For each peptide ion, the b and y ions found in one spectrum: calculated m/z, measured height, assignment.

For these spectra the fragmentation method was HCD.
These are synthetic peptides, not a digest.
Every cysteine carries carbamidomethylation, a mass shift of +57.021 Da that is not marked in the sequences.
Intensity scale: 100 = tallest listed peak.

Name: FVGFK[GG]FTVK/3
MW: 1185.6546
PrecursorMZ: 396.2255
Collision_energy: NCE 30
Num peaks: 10
147.113 100 y1
246.181 42 y2
247.144 46 b2
304.166 16 b3
347.229 48 y3
442.255 50 y6++
494.297 95 y4
736.435 50 y5
883.504 28 y6
940.525 26 y7

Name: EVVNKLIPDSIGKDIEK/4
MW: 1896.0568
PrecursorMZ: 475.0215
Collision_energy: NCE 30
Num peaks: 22
147.113 11 y1
229.118 7 b2
276.155 2 y2
328.187 1 b3
342.208 4 b6++
367.864 13 y10+++
389.239 5 y3
445.253 8 y8++
502.767 6 y9++
504.266 5 y4
541.310 12 b15+++
551.293 100 y10++
556.989 2 y15+++
607.835 8 y11++
632.361 3 y5
664.377 1 y12++
683.409 6 b6
689.383 19 y6
802.467 5 y7
889.499 14 y8
1004.526 11 y9
1101.579 3 y10

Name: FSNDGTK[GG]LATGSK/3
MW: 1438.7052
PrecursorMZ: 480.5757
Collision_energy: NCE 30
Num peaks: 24
147.113 14 y1
234.145 11 y2
235.108 22 b2
288.671 2 y6++
291.166 29 y3
349.151 3 b3
392.214 59 y4
409.740 15 y7++
432.696 1 b7++
460.264 10 y8++
463.251 100 y5
464.178 10 b4
488.775 11 y9++
521.199 4 b5
546.288 23 y10++
576.335 88 y6
603.310 19 y11++
622.247 5 b6
646.826 53 y12++
818.473 17 y7
864.385 5 b7
919.521 7 y8
976.542 14 y9
1091.569 8 y10

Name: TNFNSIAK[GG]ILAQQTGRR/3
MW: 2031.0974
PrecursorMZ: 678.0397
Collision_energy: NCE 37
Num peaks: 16
175.119 49 y1
216.098 100 b2
363.166 10 b3
465.267 7 y8++
489.289 4 y4
521.809 24 y9++
642.878 21 y10++
678.397 91 y11++
734.939 35 y12++
745.406 5 y6
778.455 75 y13++
816.443 10 y7
835.476 90 y14++
909.011 78 y15++
929.528 8 y8
1042.612 6 y9

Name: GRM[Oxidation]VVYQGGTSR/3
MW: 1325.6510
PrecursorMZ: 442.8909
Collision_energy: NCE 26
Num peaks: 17
175.119 4 y1
230.620 3 b4++
262.151 5 y2
280.155 8 b5++
303.154 3 y6++
361.165 5 b3
361.686 4 b6++
363.199 3 y3
384.685 2 y7++
420.220 13 y4
434.220 2 y8++
460.234 29 b4
477.242 100 y5
559.302 58 b5
605.300 33 y6
722.365 20 b6
768.363 19 y7

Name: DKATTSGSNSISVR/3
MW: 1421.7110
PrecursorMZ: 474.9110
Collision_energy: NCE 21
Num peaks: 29
175.119 4 y1
237.655 6 y4++
244.129 5 b2
274.187 4 y2
281.171 5 y5++
302.650 1 b6++
315.166 4 b3
331.161 1 b7++
338.193 7 y6++
361.219 100 y3
374.677 5 b8++
381.709 3 y7++
410.220 2 y8++
416.214 8 b4
431.699 4 b9++
453.736 3 y9++
474.303 57 y4
504.259 3 y10++
517.262 7 b5
531.757 2 b11++
561.336 43 y5
604.294 7 b6
661.315 14 b7
675.378 18 y6
748.347 12 b8
762.410 4 y7
819.432 4 y8
862.390 10 b9
949.422 12 b10

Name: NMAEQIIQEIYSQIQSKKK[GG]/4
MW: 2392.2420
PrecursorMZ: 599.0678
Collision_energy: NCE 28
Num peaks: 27
246.091 13 b2
261.156 7 y1
317.128 5 b3
389.251 4 y2
408.563 3 y9+++
446.170 6 b4
446.258 3 y10+++
487.293 3 y7++
530.809 18 y8++
531.958 8 y12+++
569.653 3 y13+++
574.229 24 b5
604.378 3 y4
612.341 71 y9++
668.883 36 y10++
687.313 56 b6
732.436 4 y5
733.404 74 y11++
797.433 100 y12++
800.397 9 b7
845.520 3 y6
853.975 26 y13++
910.517 6 y14++
974.547 4 y15++
1057.498 6 b9
1060.611 3 y8
1223.674 2 y9

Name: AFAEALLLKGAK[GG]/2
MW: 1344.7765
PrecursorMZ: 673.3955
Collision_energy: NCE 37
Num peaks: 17
219.113 100 b2
261.156 39 y1
290.150 36 b3
332.193 18 y2
389.214 35 y3
419.193 15 b4
490.230 11 b5
517.309 73 y4
603.314 10 b6
630.393 48 y5
716.398 4 b7
743.477 39 y6
856.561 28 y7
927.599 23 y8
1014.598 5 b10
1056.641 8 y9
1127.678 10 y10

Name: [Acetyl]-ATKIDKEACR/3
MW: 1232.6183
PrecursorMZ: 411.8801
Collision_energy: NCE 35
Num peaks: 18
175.119 37 y1
203.597 2 y3++
215.103 2 b2
332.166 13 y5++
335.150 29 y2
343.198 3 b3
389.679 13 y6++
406.187 100 y3
414.727 2 b7++
446.221 18 y7++
456.282 10 b4
510.269 14 y8++
535.229 92 y4
560.793 14 y9++
571.309 8 b5
663.324 44 y5
778.351 56 y6
891.435 36 y7

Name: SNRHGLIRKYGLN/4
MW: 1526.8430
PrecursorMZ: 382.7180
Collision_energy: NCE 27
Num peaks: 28
133.061 95 y1
202.082 2 b2
246.145 2 y2
248.125 27 b4++
276.635 21 b5++
312.182 2 b8+++
333.178 17 b6++
345.210 3 y9+++
354.881 3 b9+++
358.183 9 b3
375.716 4 y6++
389.720 3 b7++
390.896 1 y10+++
409.235 5 b10+++
428.242 31 b11+++
442.930 5 y11+++
465.937 100 b12+++
467.770 5 b8++
480.944 9 y12+++
488.801 2 y8++
495.242 6 b4
517.311 14 y9++
531.818 4 b9++
552.264 6 b5
585.841 1 y10++
613.349 3 b10++
641.860 23 b11++
665.348 3 b6

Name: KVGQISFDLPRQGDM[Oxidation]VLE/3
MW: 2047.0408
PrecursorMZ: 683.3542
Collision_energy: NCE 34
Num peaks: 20
148.060 60 y1
228.171 5 b2
261.145 53 y2
285.192 2 b3
307.187 3 b6++
413.251 5 b4
438.235 3 b8++
526.335 13 b5
613.367 7 b6
685.383 3 b12++
713.894 2 b13++
718.348 2 y12++
760.435 3 b7
771.407 90 b14++
844.925 100 b15++
875.462 28 b8
894.459 43 b16++
951.001 4 b17++
988.546 7 b9
1060.509 2 y9